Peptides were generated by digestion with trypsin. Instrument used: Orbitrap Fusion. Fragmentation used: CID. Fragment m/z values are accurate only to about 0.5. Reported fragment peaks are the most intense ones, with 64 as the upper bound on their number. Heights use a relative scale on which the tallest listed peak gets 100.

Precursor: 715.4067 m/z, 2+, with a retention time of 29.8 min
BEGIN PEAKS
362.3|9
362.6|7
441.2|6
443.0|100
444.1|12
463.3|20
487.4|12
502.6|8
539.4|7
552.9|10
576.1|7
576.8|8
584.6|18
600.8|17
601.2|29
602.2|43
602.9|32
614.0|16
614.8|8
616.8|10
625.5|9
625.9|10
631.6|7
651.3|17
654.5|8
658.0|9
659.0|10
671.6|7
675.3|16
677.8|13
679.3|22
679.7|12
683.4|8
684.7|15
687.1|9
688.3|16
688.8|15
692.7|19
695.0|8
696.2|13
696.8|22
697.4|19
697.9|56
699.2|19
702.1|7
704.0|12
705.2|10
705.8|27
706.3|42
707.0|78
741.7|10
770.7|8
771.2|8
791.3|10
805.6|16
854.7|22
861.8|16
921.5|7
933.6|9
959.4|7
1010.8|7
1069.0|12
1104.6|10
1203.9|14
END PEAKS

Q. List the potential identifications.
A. {"LLVGNKNDLTSQK": 0.99}

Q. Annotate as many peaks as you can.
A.
  362.3 y3
  463.3 y4
  552.9 y10²⁺
  602.2 y11²⁺
  625.5 b6
  659.0 y12²⁺
  706.3 precursor-H2O²⁺
  805.6 y7
  854.7 b8
  933.6 y8
  1104.6 y10
  1203.9 y11